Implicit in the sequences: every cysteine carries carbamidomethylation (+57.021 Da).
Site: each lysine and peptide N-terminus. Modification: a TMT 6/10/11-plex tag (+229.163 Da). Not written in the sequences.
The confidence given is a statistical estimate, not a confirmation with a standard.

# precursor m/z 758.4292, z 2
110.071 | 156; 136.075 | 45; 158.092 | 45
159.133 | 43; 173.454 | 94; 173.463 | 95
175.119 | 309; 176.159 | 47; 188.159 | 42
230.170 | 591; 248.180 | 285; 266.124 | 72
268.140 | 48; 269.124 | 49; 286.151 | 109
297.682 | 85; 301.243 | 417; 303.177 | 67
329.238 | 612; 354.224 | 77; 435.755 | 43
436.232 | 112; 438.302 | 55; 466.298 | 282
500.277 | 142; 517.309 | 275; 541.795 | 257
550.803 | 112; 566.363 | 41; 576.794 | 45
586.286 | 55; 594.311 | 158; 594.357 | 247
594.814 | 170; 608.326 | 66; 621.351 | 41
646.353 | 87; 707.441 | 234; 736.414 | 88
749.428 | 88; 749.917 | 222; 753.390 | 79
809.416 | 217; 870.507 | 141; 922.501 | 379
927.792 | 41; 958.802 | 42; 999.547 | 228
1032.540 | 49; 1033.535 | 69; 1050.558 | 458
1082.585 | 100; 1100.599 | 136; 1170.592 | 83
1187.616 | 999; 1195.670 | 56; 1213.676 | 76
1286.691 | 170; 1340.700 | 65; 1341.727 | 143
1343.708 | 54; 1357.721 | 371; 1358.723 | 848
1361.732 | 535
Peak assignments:
* 175.119 = y1
* 303.177 = y2
* 517.309 = y4
* 646.353 = y5
* 809.416 = y6
* 922.501 = y7
* 1050.558 = y8
* 1187.616 = y9
* 594.311 = y9 2+
* 329.238 = b1
* 466.298 = b2
* 594.357 = b3
* 707.441 = b4
* 870.507 = b5
* 435.755 = b5 2+
* 999.547 = b6
* 500.277 = b6 2+
* 1100.599 = b7
* 550.803 = b7 2+
* 1213.676 = b8
* 1341.727 = b9
* 158.092 = y1-NH3
* 286.151 = y2-NH3
* 1032.540 = y8-H2O
* 1033.535 = y8-NH3
* 1170.592 = y9-NH3
* 1082.585 = b7-H2O
* 541.795 = b7-H2O 2+
* 1195.670 = b8-H2O
* 301.243 = a1
* 438.302 = a2
* 566.363 = a3
* 749.428 = precursor-H2O 2+
* 749.917 = precursor-NH3 2+
* 266.124 = int. HQ
* 110.071 = Imm-H
* 136.075 = Imm-Y
* 230.170 = whole tag
* 594.814 = y9 2+ isotope
Suggested sequence: VHQLYETIQR 99%
Modifications: only the fixed ones
Molecular formula: C65[13C]4H111N18[15N]O19
Matched intensity: 70%
Backbone bonds with an ion: 9 of 9
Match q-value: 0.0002
Protein: Dynactin subunit 2 (DCTN2, Q13561)
Position in protein: 309-318
Stretches of unproven order: none

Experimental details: The sample was prepared from Homo sapiens. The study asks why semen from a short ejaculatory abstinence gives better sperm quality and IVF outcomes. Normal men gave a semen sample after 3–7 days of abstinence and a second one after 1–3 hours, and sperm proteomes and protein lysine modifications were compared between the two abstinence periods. Sample conditions: material: sperm from semen; clinical group: normal. Digestion: trypsin. The mass spectrometer used was Orbitrap Fusion, with HCD as the fragmentation method.